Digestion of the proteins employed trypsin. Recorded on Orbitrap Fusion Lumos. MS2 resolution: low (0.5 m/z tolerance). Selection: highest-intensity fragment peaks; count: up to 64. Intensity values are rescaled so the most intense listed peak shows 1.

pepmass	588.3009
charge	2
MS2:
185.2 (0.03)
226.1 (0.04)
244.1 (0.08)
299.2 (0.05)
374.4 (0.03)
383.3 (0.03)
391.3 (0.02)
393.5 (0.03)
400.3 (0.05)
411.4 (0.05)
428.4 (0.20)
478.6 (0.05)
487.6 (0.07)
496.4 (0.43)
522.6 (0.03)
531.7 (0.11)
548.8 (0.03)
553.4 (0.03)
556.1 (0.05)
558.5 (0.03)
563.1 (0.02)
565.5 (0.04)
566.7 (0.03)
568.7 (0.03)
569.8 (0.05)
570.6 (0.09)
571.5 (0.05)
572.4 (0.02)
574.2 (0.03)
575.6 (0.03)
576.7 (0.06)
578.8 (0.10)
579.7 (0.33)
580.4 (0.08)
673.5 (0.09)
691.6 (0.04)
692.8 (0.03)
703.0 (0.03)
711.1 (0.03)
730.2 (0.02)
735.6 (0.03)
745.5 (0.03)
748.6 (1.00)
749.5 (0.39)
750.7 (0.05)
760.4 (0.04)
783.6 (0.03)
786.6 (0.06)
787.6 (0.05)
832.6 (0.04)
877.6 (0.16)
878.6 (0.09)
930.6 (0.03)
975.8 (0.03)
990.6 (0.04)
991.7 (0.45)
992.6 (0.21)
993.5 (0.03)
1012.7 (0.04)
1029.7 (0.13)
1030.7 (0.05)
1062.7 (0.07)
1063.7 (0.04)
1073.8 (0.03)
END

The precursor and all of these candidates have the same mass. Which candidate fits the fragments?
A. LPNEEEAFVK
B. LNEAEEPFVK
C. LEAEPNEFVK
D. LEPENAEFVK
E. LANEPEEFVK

Option: E; peptide: LANEPEEFVK. Matched fragment ions of the b and y series: 6 for A, 9 for B, 7 for C, 7 for D and 15 for E.

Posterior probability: 0.99
Assignments:
393.5: y3
411.4: b4-NH3
428.4: b4
496.4: y8²⁺
522.6: y4
579.7: precursor-H2O²⁺
748.6: y6
749.5: y6+i
783.6: b7
877.6: y7
878.6: y7+i
930.6: b8
991.7: y8
992.6: y8+i
1029.7: b9
1030.7: b9+i
1062.7: y9
1063.7: y9+i